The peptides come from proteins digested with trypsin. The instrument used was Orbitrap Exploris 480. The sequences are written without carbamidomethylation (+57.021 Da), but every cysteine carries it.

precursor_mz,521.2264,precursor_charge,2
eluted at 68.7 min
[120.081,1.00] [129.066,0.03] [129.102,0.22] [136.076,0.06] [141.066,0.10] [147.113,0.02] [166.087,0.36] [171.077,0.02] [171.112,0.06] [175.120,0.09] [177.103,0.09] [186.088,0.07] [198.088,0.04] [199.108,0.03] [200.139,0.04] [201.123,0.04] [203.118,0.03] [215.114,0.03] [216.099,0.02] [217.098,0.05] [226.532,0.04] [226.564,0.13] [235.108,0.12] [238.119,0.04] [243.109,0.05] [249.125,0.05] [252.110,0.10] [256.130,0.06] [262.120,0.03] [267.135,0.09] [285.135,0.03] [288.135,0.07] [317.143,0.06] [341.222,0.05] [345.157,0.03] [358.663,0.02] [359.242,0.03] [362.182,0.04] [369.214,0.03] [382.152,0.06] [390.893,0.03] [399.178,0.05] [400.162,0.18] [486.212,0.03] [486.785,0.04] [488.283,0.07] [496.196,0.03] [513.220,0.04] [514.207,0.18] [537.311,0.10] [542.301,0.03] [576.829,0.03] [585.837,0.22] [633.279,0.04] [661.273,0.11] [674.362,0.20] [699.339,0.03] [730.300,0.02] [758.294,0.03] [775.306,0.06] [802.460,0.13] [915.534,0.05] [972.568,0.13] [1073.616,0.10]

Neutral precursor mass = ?
The neutral mass is 1040.438 Da, from (m/z − 1.00728) × 2.

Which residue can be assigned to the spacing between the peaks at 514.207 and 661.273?
The gap is 147.066, which matches phenylalanine (F), residue mass 147.068.

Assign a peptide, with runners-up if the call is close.
#1 DFHNFNTF [secure]

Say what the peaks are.
120.08 = imm(F); 166.09 = y1; 514.21 = b4; 400.16 = b3; 235.11 = a2; 661.27 = b5; 252.11 = internal-HN; 267.14 = y2; 382.15 = b3-18; 399.18 = internal-FHN; 249.13 = y2-18; 513.22 = internal-HNFN; 633.28 = a5; 198.09 = internal-NT-18; 486.21 = a4; 496.20 = b4-18; 262.12 = internal-NF; 285.14 = internal-FH; 758.29 = b6-17; 216.10 = internal-NT